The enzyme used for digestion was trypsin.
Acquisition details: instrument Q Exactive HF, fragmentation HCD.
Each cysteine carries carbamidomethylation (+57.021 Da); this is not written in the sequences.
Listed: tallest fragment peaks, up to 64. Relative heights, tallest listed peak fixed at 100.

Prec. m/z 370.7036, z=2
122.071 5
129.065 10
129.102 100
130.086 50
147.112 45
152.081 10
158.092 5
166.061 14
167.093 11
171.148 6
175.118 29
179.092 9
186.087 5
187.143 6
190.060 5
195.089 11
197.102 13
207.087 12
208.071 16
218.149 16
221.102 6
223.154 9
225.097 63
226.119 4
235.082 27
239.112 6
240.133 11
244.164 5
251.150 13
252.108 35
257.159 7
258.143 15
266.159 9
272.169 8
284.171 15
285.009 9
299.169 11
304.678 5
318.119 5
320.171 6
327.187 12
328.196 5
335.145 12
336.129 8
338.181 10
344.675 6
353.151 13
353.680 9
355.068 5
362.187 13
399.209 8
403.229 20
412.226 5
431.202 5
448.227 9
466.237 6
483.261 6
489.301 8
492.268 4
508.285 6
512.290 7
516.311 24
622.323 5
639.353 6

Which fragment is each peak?
129.102,y(1)-H2O
130.086,y(1)-NH3
147.112,y(1)
197.102,a(2)
207.087,b(2)-H2O
218.149,y(2)
225.097,b(2)
299.169,LGQ internal
320.171,b(3)-H2O
327.187,y(6)(2+)
328.196,y(3)-H2O
338.181,b(3)
362.187,parent-NH3(2+)
403.229,y(4)
516.311,y(5)

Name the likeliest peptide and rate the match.
  SHLGQAK (confidence 0.99)

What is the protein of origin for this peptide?
Thyroid hormone receptor interactor 12 (Trip12, A0A087WP92), residues 34 to 40.

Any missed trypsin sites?
No.

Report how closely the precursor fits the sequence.
That is an error of -6.8 ppm, since the calculated m/z is 370.7061.